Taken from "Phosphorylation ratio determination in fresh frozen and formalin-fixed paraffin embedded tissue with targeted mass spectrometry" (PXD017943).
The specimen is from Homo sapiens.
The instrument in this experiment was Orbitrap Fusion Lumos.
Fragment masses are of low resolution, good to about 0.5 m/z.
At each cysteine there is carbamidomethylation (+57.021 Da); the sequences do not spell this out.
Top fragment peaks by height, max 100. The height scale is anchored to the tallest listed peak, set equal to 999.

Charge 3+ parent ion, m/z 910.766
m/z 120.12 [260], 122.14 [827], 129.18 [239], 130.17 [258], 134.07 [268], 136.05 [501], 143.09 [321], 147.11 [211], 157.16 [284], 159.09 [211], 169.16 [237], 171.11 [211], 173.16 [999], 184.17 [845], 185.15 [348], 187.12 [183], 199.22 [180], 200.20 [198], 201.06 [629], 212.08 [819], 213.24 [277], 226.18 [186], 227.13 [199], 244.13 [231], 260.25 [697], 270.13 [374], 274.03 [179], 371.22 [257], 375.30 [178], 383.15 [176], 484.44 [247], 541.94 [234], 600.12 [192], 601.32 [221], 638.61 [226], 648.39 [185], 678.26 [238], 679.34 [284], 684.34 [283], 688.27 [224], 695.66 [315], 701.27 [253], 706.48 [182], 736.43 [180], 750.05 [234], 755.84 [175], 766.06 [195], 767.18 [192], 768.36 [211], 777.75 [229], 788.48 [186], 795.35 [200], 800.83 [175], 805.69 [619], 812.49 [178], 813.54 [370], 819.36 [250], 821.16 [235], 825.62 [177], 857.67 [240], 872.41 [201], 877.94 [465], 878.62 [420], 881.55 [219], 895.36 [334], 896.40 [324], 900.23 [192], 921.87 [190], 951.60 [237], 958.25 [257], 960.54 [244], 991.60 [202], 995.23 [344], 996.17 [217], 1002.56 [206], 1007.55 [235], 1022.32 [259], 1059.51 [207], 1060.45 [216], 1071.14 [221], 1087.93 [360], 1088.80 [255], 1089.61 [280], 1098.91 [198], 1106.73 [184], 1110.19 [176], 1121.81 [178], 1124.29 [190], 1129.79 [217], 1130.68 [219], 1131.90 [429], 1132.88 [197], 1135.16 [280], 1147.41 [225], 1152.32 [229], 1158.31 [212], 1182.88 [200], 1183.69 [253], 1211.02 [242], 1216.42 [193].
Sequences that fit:
1. SLS[Phospho]TSGESLYHVLGLDKNATSDDIK 60%
2. SLST[Phospho]SGESLYHVLGLDKNATSDDIK 15%
3. SLSTS[Phospho]GESLYHVLGLDKNATSDDIK 10%
The doubt is over which residue is modified.
Protein match: DnaJ homolog subfamily C member 5 (DNAJC5, Q9H3Z4)
Species: Homo sapiens
Observed mass: 2729.276 Da
What each peak is for the first candidate:
147.11  y1 +K
260.25  y2 +I
375.30  y3 +D
678.26  y6 +TSD
1106.73  y10
695.66  y13(2+) +LGL
813.54  y15(2+) +HV
895.36  y16(2+) +Y
951.60  y17(2+) +L
995.23  y18(2+) +S
1059.51  y19(2+) +E
1087.93  y20(2+) +G
1131.90  y21(2+) +S
201.06  b2 +SL
270.13  b3-98
371.22  b4-98
1007.55  b10-98
1129.79  b22-98(2+)
173.16  a2
991.60  y9 or b18(2+)
877.94  precursor-98(3+)
136.05  imm(Y)